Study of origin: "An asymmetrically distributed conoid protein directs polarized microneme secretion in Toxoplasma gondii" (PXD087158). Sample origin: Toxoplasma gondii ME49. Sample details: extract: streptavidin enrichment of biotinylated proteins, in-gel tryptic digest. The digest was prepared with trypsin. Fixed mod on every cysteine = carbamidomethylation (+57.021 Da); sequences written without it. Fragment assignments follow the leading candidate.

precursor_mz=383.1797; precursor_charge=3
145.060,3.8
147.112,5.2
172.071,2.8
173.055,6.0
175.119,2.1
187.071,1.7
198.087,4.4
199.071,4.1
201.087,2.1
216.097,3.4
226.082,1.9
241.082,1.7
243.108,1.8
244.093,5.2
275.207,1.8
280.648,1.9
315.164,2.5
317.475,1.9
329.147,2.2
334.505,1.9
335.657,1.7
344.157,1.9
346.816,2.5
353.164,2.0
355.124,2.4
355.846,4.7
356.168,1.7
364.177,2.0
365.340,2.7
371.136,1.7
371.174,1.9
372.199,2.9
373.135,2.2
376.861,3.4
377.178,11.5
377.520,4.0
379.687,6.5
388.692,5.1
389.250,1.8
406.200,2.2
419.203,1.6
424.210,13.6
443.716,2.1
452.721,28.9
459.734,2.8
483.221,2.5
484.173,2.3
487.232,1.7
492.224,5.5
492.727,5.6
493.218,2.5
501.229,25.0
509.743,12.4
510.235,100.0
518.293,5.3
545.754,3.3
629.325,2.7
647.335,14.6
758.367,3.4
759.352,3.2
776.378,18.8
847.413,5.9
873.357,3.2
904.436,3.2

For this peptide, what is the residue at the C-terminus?
K = lysine.

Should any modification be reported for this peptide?
Yes, modified as follows: deamidation on N3.

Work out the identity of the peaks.
147.11 is y1+ +K; 275.21 is y2+ +K; 389.25 is y3+ +N; 518.29 is y4+ +E; 647.34 is y5+ +E; 776.38 is y6+ +E; 388.69 is y6++; 847.41 is y7+ +A; 424.21 is y7++; 904.44 is y8+ +G; 452.72 is y8++; 510.24 is y9++ +N[+0.9840]; 545.75 is y10++ +A; 244.09 is b3+ +GAN[+0.9840]; 629.33 is y5-H2O+; 315.16 is y5-H2O++; 758.37 is y6-H2O+; 759.35 is y6-NH3+; 379.69 is y6-H2O++; 443.72 is y8-H2O++; 501.23 is y9-H2O++; 226.08 is b3-H2O+; 355.12 is b5-NH3+; 216.10 is a3+; 377.18 is p-H2O+++; 145.06 is int(N[+0.9840]G-CO); 173.06 is int(N[+0.9840]G); 187.07 is int(AN[+0.9840]); 201.09 is int(AE); 373.14 is int(EEN)

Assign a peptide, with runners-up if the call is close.
GAN[+0.9840]GAEEENKK (prob. 98%)

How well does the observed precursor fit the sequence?
The theoretical value, m/z 383.1790, yields a relative error of +1.7 ppm.

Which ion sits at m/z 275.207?
Peak m/z 275.207 -> y2+: the last 2 residues (KK), charge 1+.

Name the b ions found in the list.
b3.

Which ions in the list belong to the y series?
y1, y2, y3, y4, y5, y6, y7, y8, y9 and y10.